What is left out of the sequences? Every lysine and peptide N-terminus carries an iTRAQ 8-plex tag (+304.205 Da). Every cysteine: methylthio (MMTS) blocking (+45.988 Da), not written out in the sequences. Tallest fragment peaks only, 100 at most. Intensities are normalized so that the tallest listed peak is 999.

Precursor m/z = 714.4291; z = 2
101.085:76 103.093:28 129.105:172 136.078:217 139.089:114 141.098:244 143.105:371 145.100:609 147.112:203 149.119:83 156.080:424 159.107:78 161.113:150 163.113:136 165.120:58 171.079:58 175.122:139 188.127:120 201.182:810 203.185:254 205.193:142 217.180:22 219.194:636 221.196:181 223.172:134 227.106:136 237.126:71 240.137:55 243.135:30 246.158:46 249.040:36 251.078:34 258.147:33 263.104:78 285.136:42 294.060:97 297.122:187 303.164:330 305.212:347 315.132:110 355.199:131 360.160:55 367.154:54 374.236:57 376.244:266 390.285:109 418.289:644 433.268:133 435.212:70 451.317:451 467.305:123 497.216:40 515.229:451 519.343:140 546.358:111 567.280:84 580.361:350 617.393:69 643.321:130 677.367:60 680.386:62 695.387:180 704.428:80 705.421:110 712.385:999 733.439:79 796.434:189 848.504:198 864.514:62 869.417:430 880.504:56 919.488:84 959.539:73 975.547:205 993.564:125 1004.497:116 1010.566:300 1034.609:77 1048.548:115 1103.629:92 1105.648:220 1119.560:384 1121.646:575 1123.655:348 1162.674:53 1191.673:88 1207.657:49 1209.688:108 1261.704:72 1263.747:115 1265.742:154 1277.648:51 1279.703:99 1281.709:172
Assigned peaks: 451.317 [y1 +K], 580.361 [y2 +E], 695.387 [y3 +N[+0.9840]], 796.434 [y4 +T], 1010.566 [y6 +TI], 519.343 [b2 +IT], 848.504 [b5 +ITN[+0.9840]], 959.539 [b6-H2O], 705.421 [prec-H2O^2+], 305.212 [tag ion]
Interpretation: ITITN[+0.9840]EK (very likely, 90%)
Elemental formula: C49[13C]14H110N14[15N]2O20; Monoisotopic mass: 1426.8493 Da; Backbone bonds with an ion: 6 of 6

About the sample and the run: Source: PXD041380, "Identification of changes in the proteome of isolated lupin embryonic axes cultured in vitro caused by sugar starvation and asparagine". Species in the dataset: Lupinus albus and Lupinus mutabilis. The peptides result from digestion with trypsin. Instrument | Q Exactive.